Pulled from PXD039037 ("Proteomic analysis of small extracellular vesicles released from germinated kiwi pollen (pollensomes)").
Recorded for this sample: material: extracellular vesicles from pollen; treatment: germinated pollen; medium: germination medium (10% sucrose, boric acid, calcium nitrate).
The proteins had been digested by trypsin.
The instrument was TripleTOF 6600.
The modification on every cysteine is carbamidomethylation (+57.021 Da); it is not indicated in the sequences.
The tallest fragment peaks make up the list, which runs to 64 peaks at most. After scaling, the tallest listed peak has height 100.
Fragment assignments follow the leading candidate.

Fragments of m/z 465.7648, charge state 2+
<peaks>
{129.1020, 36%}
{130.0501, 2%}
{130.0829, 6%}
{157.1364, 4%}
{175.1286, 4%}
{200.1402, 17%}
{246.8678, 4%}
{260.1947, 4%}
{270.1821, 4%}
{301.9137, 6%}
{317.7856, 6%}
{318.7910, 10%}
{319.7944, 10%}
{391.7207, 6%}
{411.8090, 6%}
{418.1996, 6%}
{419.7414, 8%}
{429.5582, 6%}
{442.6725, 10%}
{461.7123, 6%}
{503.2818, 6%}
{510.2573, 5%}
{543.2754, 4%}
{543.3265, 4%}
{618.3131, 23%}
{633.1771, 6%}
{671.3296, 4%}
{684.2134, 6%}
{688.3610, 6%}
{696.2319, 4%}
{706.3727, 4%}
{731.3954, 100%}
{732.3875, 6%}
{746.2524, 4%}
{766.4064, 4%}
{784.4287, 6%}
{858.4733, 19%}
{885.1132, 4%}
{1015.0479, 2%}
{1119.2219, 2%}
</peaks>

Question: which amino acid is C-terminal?
K = lysine.

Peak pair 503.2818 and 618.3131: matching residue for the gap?
Peak-to-peak difference 115.0313; matches aspartate (D), residue mass 115.0269.

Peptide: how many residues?
Residues: 8.

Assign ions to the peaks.
y1-H2O 129.1020 | b2 200.1402 | y2 260.1947 | y4 503.2818 | b5 543.2754 | y5 618.3131 | b6 671.3296 | y6 731.3954 | b7-H2O 766.4064 | b7 784.4287

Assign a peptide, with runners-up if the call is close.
{"AKIDDQIK": 0.99}

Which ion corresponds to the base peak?
Peak m/z 731.3954 -> y6: the last 6 residues (IDDQIK), charge 1+.

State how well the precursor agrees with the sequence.
The calculated m/z is 465.7664, so the error is -3.4 ppm.

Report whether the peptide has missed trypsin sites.
1, located after K2.